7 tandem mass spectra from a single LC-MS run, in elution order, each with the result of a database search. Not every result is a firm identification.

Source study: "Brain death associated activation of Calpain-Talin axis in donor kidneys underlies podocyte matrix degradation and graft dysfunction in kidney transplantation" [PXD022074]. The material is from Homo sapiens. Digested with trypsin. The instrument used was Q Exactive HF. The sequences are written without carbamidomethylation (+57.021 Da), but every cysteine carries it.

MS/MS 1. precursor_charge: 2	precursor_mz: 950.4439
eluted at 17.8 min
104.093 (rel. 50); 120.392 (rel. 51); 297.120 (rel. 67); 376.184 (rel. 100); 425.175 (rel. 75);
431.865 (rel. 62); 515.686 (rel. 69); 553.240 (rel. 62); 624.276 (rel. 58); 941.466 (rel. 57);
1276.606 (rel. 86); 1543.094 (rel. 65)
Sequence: (pyro)-QGQQQAGGDGKTEQKGGDK
Estimated confidence: 90%
Monoisotopic mass: 1898.8718 Da
Precursor mass error: +0.7 ppm
Bond coverage: 5 of 18
Observed mass: 1898.873 Da
Interpreted peaks:
297.12,b(3)
376.18,y(4)
425.18,b(4)
553.24,b(5)
624.28,b(6)
1276.61,y(13)

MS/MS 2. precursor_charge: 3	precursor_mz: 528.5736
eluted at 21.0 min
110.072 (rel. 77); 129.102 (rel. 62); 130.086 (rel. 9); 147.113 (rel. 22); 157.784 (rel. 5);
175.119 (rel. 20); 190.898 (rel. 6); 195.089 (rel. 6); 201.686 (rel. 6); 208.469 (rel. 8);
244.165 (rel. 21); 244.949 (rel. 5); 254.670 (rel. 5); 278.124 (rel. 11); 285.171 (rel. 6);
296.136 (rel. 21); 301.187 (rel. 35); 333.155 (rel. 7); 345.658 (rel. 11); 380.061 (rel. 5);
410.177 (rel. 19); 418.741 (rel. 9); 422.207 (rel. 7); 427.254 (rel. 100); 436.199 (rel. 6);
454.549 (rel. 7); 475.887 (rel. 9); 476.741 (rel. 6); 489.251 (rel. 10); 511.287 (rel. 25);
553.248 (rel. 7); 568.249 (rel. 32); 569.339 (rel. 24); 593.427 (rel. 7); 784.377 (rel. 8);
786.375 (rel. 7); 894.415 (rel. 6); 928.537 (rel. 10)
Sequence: SAHGTNPASAHMAGM(ox)K
Estimated confidence: 75%
Could also be: SAHGTNPASAHM(ox)AGMK (prob. 15%)
Localization is not certain.
Observed mass: 1582.699 Da
Interpreted peaks, taking the likeliest candidate:
110.07,imm(H)
129.10,y(1)-H2O
130.09,y(1)-NH3
147.11,y(1)
278.12,b(3)-H2O
296.14,b(3)
333.16,b(7)(2+)
345.66,y(6)(2+)
410.18,int. HGTN
422.21,y(4)
436.20,b(5)-H2O
475.89,y(14)(3+)
489.25,y(5)-CH4SO
553.25,y(5)
568.25,b(6)
784.38,y(8)-CH4SO
894.42,b(10)

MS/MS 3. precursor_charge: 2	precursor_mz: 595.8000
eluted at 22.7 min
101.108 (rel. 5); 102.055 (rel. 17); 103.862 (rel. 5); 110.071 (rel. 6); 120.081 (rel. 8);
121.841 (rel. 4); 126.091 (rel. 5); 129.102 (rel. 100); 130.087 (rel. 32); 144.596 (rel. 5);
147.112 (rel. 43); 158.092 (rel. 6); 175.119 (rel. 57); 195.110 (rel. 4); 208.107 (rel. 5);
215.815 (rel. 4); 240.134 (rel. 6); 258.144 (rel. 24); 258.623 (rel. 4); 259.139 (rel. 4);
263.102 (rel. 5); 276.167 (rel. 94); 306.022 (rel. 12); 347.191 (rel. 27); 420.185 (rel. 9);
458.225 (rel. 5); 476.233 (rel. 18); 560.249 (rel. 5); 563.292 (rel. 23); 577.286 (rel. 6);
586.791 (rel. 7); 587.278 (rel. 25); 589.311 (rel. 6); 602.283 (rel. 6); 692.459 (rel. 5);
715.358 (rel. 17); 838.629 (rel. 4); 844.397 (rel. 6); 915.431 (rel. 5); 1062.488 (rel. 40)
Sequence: KGGEETLEAEK
Estimated confidence: 99%
Monoisotopic mass: 1189.5826 Da
Precursor mass error: +2.4 ppm
Bond coverage: 6 of 10
Observed mass: 1189.585 Da
Interpreted peaks:
101.11,a(1)
102.06,imm(E)
129.10,y(1)-H2O
130.09,y(1)-NH3
147.11,y(1)
258.14,y(2)-H2O
347.19,y(3)
458.23,b(9)(2+)
476.23,y(4)
586.79,parent-H2O(2+)
587.28,parent-NH3(2+)
589.31,y(5)
602.28,b(6)
715.36,b(7)
844.40,b(8)
915.43,b(9)
1062.49,y(10)

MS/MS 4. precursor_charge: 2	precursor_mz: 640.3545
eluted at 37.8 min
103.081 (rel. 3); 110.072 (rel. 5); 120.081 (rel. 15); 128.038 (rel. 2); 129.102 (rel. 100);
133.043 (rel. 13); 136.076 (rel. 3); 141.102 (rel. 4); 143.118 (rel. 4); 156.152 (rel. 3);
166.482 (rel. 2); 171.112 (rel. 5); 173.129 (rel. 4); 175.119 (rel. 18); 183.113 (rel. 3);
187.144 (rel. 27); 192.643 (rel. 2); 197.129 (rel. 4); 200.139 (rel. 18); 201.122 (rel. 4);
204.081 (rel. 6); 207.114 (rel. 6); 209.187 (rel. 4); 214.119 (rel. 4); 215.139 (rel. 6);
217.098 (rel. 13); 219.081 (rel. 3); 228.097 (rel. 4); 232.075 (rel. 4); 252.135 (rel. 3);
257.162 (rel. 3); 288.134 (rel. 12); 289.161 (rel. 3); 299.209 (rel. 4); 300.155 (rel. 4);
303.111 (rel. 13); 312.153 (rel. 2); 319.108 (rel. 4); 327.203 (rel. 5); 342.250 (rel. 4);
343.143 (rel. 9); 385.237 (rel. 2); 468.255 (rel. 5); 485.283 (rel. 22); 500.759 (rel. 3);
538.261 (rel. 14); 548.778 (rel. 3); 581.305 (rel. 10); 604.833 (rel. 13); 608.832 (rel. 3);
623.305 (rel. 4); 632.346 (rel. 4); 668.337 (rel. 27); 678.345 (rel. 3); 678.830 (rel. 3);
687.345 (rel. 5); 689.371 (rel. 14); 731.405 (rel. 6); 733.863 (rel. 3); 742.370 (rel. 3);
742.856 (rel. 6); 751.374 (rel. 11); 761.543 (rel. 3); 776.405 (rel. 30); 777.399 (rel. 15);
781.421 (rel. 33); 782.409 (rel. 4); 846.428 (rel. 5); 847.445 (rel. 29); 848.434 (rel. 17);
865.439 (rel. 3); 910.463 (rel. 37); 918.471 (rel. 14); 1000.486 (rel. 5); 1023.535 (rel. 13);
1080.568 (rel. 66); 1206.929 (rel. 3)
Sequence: AKGLEISGTFTR
Estimated confidence: 99%
Monoisotopic mass: 1278.6932 Da
Precursor mass error: +1.0 ppm
Bond coverage: 8 of 11
Observed mass: 1278.694 Da
Interpreted peaks:
120.08,imm(F)
175.12,y(1)
183.11,b(2)-NH3
200.14,b(2)
257.16,b(3)
299.21,int. KGL
300.16,int. GLE
581.31,y(5)
604.83,y(11)(2+)
668.34,y(6)
781.42,y(7)
910.46,y(8)
1080.57,y(10)

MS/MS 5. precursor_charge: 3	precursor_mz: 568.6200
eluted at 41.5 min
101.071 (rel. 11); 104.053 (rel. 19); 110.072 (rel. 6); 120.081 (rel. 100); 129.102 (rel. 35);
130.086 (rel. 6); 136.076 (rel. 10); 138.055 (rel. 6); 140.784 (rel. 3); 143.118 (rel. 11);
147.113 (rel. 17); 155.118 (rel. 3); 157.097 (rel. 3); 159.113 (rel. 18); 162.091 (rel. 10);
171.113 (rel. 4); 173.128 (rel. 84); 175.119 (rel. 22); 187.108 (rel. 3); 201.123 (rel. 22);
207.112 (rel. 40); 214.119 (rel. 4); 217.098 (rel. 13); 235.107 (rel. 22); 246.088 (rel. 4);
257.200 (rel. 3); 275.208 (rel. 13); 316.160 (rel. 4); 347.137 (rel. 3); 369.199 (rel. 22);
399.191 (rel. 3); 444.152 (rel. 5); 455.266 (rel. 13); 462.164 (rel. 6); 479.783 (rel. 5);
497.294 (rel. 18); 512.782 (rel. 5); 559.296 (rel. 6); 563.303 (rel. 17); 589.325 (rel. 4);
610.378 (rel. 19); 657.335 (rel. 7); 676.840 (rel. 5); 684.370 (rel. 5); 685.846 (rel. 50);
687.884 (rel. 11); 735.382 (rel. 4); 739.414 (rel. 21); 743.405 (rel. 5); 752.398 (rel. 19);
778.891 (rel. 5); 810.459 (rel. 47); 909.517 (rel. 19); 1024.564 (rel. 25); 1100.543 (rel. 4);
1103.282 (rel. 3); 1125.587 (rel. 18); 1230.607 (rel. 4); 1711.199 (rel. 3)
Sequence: FSVGGMTDVAEIKGHR
Estimated confidence: 90%
Monoisotopic mass: 1702.8461 Da
Precursor mass error: -4.6 ppm
Bond coverage: 13 of 15
Observed mass: 1702.838 Da
Interpreted peaks:
104.05,imm(M)
110.07,imm(H)
120.08,imm(F)
129.10,int. VG-CO
143.12,int. VA-CO
157.10,int. VG
159.11,int. SV-CO
171.11,int. VA
175.12,y(1)
187.11,int. SV
207.11,a(2)
214.12,int. VGG
217.10,b(2)-H2O
235.11,b(2)
246.09,int. GGM
347.14,int. GGMT
369.20,y(3)
455.27,y(8)(2+)
497.29,y(4)
512.78,y(9)(2+)
563.30,y(10)(2+)
610.38,y(5)
657.34,y(12)(2+)
676.84,y(13)-H2O(2+)
685.85,y(13)(2+)
735.38,y(14)(2+)
739.41,y(6)
778.89,y(15)(2+)
810.46,y(7)
909.52,y(8)
1024.56,y(9)

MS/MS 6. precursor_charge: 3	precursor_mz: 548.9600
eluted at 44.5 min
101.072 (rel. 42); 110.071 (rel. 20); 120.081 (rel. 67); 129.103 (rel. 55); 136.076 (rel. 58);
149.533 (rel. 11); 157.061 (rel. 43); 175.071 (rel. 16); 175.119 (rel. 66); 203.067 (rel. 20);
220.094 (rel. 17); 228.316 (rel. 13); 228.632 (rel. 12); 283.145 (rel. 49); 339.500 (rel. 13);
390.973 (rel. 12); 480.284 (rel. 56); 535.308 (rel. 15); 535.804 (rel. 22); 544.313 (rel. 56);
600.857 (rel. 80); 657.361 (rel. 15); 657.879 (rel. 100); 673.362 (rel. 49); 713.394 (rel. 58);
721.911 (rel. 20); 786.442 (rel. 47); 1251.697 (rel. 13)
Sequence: SDQNLQTALELTRR
Estimated confidence: 90%
Monoisotopic mass: 1643.8591 Da
Precursor mass error: -0.6 ppm
Bond coverage: 6 of 13
Observed mass: 1643.858 Da
Interpreted peaks:
101.07,imm(Q)
175.07,a(2)
175.12,y(1)
203.07,b(2)
480.28,y(8)(2+)
535.31,y(9)-H2O(2+)
535.80,y(9)-NH3(2+)
544.31,y(9)(2+)
600.86,y(10)(2+)
657.36,y(5)-NH3
657.88,y(11)(2+)
713.39,y(12)-NH3(2+)
721.91,y(12)(2+)

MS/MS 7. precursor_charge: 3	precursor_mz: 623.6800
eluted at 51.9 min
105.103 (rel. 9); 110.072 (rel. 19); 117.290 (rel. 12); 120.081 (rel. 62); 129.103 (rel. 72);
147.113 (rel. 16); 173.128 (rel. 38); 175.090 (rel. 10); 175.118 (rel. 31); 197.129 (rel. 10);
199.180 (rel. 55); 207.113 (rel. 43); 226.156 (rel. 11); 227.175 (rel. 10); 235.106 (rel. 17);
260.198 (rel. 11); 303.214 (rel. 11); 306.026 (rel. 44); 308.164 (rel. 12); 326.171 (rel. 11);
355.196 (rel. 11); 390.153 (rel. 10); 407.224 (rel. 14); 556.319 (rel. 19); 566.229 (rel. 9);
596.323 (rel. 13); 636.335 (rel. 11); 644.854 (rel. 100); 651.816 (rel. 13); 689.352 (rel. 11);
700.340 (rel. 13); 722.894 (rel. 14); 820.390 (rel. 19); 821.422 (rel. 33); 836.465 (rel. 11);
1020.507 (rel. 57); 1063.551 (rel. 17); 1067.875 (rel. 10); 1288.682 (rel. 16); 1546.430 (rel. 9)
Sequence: (pyro)-QLTVGVPKEIFQNEKR
Estimated confidence: 99%
Monoisotopic mass: 1868.0156 Da
Precursor mass error: +1.4 ppm
Bond coverage: 8 of 15
Observed mass: 1868.018 Da
Interpreted peaks:
120.08,imm(F)
175.12,y(1)
197.13,a(2)
207.11,b(2)-H2O
226.16,int. PK
303.21,y(2)
308.16,b(3)-H2O
326.17,b(3)
355.20,int. PKE
407.22,b(4)-H2O
596.32,y(9)(2+)
636.34,y(10)-NH3(2+)
644.85,y(10)(2+)
722.89,y(12)(2+)
821.42,y(6)
1063.55,y(8)
1288.68,y(10)